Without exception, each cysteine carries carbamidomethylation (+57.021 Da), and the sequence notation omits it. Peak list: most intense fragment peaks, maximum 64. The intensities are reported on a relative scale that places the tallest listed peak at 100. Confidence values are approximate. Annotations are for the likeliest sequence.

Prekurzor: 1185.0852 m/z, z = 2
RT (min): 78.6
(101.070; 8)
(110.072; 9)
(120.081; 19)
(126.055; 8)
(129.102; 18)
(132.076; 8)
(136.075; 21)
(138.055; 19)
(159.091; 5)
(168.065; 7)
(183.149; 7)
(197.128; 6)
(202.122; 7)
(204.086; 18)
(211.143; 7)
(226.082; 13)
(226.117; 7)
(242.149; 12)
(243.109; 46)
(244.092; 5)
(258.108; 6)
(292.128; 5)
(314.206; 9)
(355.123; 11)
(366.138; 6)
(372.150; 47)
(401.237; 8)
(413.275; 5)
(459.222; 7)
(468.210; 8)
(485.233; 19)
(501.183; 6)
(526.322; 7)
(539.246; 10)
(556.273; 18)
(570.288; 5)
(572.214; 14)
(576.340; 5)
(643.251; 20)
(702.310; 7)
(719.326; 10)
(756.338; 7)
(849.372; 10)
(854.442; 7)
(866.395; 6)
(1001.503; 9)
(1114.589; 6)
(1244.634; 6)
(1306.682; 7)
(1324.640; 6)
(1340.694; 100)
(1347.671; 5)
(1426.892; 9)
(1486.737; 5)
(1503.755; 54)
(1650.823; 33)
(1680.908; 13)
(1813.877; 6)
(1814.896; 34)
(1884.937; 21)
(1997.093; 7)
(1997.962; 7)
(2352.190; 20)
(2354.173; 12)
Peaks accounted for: [(570.29, "y4"), (854.44, "y6"), (1001.50, "y7"), (1114.59, "y8"), (1340.69, "y10"), (1503.76, "y11"), (1650.82, "y12"), (1813.88, "y13"), (1884.94, "y14"), (243.11, "b2"), (372.15, "b3"), (485.23, "b4"), (556.27, "b5"), (719.33, "b6"), (866.40, "b7"), (242.15, "y2-H2O"), (1486.74, "y11-NH3"), (226.08, "b2-NH3"), (355.12, "b3-NH3"), (468.21, "b4-NH3"), (539.25, "b5-NH3"), (702.31, "b6-NH3"), (849.37, "b7-NH3"), (258.11, "int(QE)"), (292.13, "int(YQ)"), (101.07, "Q immonium"), (120.08, "F immonium"), (136.08, "Y immonium")]
Top candidate: NQELAYFYPELFRQFYQL, probability 99%
Calculated monoisotopic mass: 2368.1528 Da | Mass error: +1.3 ppm | Bond coverage: 11 of 17 | Protein: Alpha-S1-casein (CSN1S1, P02662) | Location: 154-171 | Organism: Bos taurus | Order taken from the database: N1-Q2, P9-E10, R13-Q14, F15-L18

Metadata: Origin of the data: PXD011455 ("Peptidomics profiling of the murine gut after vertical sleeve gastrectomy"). Sample species: Mus musculus. Recorded for this sample: extract: 80% acetonitrile supernatant, HLB solid phase extraction, reduced and alkylated peptides. These peptides were analyzed without prior protease digestion. Note that the instrument was Q Exactive.